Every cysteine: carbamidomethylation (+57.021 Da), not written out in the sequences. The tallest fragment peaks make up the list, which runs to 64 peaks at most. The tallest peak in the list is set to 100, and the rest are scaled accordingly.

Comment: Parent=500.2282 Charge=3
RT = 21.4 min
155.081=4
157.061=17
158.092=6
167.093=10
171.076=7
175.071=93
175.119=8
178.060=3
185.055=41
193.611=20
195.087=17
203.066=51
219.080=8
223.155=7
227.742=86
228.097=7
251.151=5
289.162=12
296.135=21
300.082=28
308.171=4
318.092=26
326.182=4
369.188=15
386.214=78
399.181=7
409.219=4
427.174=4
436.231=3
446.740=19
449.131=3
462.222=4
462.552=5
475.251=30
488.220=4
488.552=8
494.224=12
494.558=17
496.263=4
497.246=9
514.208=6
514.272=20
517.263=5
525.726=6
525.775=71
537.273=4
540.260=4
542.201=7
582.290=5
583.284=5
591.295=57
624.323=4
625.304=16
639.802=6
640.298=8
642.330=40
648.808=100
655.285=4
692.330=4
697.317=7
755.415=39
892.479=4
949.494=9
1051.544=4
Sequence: DSDMTGHIQQPGGR
Match probability: 0.99
Modifications: none; Precursor mass error: -0.2 ppm; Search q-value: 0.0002; Measured neutral mass: 1497.663 Da; Residues whose order the peaks leave open: none
Identified fragments: y1 (175.119), y3 (289.162), y4 (386.214), y4 2+ (193.611), y5 (514.272), y6 (642.330), y7 (755.415), y8 (892.479), y8 2+ (446.740), y9 (949.494), y9 2+ (475.251), y10 2+ (525.775), y11 2+ (591.295), y12 2+ (648.808), y13 2+ (692.330), b2 (203.066), b3 (318.092), b4 (449.131), y1-NH3 (158.092), y4-NH3 (369.188), y5-NH3 (497.246), y6-NH3 (625.304), y10-NH3 2+ (517.263), y11-H2O 2+ (582.290), y12-H2O 2+ (639.802), y12-NH3 2+ (640.298), b2-H2O (185.055), b3-H2O (300.082), a2 (175.071), precursor-H2O 3+ (494.224), int. PG (155.081), int. GH-CO (167.093), int. GH (195.087), int. HI-CO (223.155), int. HI (251.151), int. TGH (296.135), int. GHI (308.171), int. TGHI (409.219), int. MTGH (427.174), int. GHIQ (436.231), precursor-H2O 3+ isotope (494.558)

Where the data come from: Cleavage enzyme: trypsin. Peptide fragmentation: HCD.